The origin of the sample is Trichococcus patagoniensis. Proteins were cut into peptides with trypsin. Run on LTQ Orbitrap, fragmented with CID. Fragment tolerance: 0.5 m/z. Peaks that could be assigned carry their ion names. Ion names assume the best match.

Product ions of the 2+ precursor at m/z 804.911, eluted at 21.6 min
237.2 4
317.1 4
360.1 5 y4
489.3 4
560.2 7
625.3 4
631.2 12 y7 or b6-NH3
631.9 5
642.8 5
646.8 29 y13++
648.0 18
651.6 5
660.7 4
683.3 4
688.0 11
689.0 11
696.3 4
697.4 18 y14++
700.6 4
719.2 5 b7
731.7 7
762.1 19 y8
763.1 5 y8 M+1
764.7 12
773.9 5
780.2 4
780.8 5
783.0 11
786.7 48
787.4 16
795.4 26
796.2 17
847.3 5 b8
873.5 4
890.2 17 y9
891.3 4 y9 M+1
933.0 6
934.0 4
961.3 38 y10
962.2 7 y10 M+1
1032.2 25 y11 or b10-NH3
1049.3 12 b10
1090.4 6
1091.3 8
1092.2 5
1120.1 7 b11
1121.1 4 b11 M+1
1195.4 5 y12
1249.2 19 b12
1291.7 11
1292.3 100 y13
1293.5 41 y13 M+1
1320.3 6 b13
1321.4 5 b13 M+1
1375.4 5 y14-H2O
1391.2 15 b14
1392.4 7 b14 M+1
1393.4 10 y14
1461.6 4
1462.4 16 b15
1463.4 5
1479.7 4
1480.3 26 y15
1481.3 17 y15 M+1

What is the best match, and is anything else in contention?
1) KSTPYAAQMAAEAAAK | 99%